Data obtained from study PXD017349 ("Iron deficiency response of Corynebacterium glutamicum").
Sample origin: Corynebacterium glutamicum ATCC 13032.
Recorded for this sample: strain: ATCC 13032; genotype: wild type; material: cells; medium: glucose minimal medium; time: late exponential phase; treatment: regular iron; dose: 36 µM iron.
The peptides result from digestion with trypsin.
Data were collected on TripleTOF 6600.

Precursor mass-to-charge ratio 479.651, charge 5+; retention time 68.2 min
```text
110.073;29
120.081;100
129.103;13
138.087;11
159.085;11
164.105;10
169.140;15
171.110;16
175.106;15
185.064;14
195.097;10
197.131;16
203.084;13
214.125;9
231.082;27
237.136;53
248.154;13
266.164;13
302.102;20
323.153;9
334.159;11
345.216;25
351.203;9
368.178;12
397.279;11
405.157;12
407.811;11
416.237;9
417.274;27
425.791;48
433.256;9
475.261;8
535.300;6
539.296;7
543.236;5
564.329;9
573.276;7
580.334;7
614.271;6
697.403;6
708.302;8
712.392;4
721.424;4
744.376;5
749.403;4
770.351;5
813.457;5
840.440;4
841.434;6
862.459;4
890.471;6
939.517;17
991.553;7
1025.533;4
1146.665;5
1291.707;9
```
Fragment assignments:
m/z 345.22: y3+
m/z 862.46: y8+
m/z 564.33: y10++
m/z 237.14: b2+
m/z 433.26: b4+
m/z 580.33: b5+
m/z 1025.53: b19++
m/z 129.10: y1-H2O+
m/z 164.11: y3-H2O++
m/z 302.10: internal DDA
m/z 110.07: imm(H)
m/z 120.08: imm(F)
Interpretation: HVPVFVDDAMVGHKLGEFAPTK, 0.60